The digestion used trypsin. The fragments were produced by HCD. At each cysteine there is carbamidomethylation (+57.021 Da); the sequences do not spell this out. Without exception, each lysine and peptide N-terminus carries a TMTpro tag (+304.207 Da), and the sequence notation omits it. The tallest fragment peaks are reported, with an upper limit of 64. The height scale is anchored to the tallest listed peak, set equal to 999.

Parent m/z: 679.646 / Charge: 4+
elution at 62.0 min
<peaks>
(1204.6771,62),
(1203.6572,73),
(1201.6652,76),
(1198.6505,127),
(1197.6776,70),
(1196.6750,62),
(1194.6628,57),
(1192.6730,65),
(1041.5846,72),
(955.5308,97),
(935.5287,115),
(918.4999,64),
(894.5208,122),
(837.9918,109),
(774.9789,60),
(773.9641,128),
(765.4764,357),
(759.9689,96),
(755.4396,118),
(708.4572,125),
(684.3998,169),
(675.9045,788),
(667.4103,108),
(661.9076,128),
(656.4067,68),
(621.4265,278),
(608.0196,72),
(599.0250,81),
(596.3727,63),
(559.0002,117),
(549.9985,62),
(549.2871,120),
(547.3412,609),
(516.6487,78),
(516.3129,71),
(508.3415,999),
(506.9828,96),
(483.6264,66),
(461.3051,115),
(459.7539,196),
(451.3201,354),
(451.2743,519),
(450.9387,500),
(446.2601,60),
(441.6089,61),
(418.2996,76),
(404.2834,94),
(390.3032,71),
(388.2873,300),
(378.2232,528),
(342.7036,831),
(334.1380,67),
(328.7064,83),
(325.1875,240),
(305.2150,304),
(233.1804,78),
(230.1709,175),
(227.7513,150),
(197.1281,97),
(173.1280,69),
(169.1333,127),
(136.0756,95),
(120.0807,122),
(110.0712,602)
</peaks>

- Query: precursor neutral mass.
  The calculation (m/z − 1.00728) × 4 returns 2714.555 Da.

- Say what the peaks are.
  * 451.32 = y1
* 508.34 = y2
* 621.43 = y3
* 708.46 = y4
* 765.48 = y5
* 894.52 = y6
* 1041.58 = y7
* 418.30 = b1
* 547.34 = b2
* 684.40 = b3
* 342.70 = b3²⁺
* 755.44 = b4
* 378.22 = b4²⁺
* 918.50 = b5
* 459.75 = b5²⁺
* 675.90 = b6²⁺
* 450.94 = b6³⁺
* 773.96 = b8²⁺
* 516.31 = b8³⁺
* 837.99 = b9²⁺
* 559.00 = b9³⁺
* 608.02 = b10³⁺
* 390.30 = a1
* 656.41 = a3
* 169.13 = int. PV-CO
* 197.13 = int. PV
* 325.19 = int. PVQ
* 334.14 = int. FEG
* 596.37 = int. YK
* 667.41 = int. AYK
* 110.07 = imm(H)
* 120.08 = imm(F)
* 136.08 = imm(Y)
* 305.22 = cleaved tag
* 451.27 = b6³⁺ 13C
* 516.65 = b8³⁺ 13C

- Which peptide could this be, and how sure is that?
  LEHAYKPVQFEGSLGK
Estimated confidence: firm

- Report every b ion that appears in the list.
  b1, b2, b3, b4, b5, b6, b8, b9 and b10.